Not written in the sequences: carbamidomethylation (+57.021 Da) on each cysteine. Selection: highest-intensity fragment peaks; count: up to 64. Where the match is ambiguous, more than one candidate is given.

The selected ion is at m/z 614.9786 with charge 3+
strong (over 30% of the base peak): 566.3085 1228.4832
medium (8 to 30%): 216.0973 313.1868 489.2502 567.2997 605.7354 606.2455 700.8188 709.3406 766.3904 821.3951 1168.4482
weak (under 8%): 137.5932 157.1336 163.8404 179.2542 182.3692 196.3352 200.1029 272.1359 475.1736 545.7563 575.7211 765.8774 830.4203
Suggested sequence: LAQLQAQHGGTGDPNHAK
Probability correct: 60%
Peak labels:
m/z 566.31: y5
m/z 821.40: y8-H2O
m/z 313.19: b3
m/z 700.82: y14-NH3^2
m/z 216.10: internal GGT
m/z 709.34: y14^2
m/z 765.88: y15^2
m/z 545.76: y11^2
m/z 157.13: a2

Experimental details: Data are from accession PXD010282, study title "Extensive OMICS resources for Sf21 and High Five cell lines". The study's record names Spodoptera frugiperda and Trichoplusia ni. Proteins were digested with trypsin. Fragments with a clear isotope pattern were recalculated as singly charged ions.